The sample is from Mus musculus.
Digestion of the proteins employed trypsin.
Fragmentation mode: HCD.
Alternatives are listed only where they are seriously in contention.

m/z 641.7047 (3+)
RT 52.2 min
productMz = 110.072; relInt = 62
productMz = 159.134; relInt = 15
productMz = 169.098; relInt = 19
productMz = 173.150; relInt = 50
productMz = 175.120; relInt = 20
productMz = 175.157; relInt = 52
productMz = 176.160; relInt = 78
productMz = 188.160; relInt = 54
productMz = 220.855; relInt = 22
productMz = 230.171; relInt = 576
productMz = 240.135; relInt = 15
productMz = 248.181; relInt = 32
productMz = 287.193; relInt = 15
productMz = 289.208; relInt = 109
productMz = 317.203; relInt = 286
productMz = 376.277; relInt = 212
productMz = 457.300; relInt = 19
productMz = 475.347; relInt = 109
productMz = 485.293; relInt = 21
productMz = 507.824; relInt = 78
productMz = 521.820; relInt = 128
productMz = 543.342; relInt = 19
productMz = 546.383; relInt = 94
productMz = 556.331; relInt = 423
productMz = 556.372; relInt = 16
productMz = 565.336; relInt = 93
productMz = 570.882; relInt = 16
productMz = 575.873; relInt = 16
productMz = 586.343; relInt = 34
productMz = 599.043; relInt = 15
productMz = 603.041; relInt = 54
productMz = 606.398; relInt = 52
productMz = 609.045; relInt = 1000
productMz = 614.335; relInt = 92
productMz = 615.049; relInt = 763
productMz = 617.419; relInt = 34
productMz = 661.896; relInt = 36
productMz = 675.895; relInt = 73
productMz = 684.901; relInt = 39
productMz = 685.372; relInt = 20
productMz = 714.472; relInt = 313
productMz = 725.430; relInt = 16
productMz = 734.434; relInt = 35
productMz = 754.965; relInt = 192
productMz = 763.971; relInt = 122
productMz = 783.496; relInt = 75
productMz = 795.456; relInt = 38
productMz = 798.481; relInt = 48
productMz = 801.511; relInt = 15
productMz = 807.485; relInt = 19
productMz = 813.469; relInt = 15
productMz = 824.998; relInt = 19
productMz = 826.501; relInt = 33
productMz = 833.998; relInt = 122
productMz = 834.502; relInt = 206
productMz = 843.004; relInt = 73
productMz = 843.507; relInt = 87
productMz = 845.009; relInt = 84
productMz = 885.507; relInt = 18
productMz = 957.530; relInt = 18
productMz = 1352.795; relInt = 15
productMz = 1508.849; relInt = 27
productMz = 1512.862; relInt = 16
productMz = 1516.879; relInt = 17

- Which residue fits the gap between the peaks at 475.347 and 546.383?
  Here the gap is 71.036, a match for alanine (A) with its residue mass of 71.037.

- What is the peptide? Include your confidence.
  1) [+229.1629]-SPAEAK[+229.1629]S[+79.9663]PAAVK[+229.1629] (very strong)

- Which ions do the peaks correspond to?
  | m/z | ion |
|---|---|
| 609.05 | p-H3PO4(3+) |
| 230.17 | cleaved tag |
| 556.33 | b7-H3PO4(2+) |
| 714.47 | y5 |
| 317.20 | b1 |
| 376.28 | y1 |
| 754.97 | y11-H3PO4(2+) |
| 521.82 | b6(2+) |
| 289.21 | a1 |
| 475.35 | y2 |
| 546.38 | y3 |
| 614.34 | b4 |
| 783.50 | y6-H3PO4 |
| 675.90 | b10-H3PO4(2+) |
| 606.40 | y8-H3PO4(2+) |
| 617.42 | y4 |
| 586.34 | a4 |
| 485.29 | b3 |
| 685.37 | b5 |
| 169.10 | int PA |
| 457.30 | a3 |
| 725.43 | b11-H3PO4(2+) |
| 570.88 | y7-H3PO4(2+) |
| 240.14 | int PAA |

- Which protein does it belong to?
  Neurofilament heavy polypeptide (Nefh, P19246), residues 727 to 738.